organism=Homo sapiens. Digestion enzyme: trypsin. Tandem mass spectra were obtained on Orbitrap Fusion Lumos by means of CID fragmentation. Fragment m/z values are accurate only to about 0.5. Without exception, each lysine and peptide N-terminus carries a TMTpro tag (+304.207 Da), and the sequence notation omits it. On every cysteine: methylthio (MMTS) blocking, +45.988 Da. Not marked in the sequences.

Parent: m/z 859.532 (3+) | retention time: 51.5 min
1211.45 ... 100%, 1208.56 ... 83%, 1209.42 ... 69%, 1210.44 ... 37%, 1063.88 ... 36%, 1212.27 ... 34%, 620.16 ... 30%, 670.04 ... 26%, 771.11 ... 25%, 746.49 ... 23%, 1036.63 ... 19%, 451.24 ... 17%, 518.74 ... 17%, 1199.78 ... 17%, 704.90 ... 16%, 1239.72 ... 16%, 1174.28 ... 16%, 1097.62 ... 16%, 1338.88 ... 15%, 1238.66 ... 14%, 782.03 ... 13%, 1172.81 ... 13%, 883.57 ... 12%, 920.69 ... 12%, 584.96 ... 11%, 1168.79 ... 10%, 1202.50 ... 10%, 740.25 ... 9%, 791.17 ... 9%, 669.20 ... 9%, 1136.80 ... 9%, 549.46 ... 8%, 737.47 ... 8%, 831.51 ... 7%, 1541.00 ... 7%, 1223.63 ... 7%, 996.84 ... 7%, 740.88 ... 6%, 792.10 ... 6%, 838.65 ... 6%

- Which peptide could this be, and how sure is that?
  KSPDSDVAATLKK (0.99)

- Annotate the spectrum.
  451.24 y1, 883.57 y2, 996.84 y3, 1097.62 y4, 549.46 y4^2, 1168.79 y5, 1239.72 y6, 1338.88 y7, 670.04 y7^2, 1541.00 y9, 771.11 y9^2, 920.69 y12^2, 737.47 b1, 1036.63 b4, 518.74 b4^2, 1238.66 b6, 669.20 b7^2, 704.90 b8^2, 740.25 b9^2, 791.17 b10^2, 1063.88 b12^2, 782.03 b10-H2O^2, 838.65 b11-H2O^2, 584.96 y5^2 or y11^3, 620.16 b6^2 or y6^2

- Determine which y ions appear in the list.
  y1, y2, y3, y4, y5, y6, y7, y9 and y12.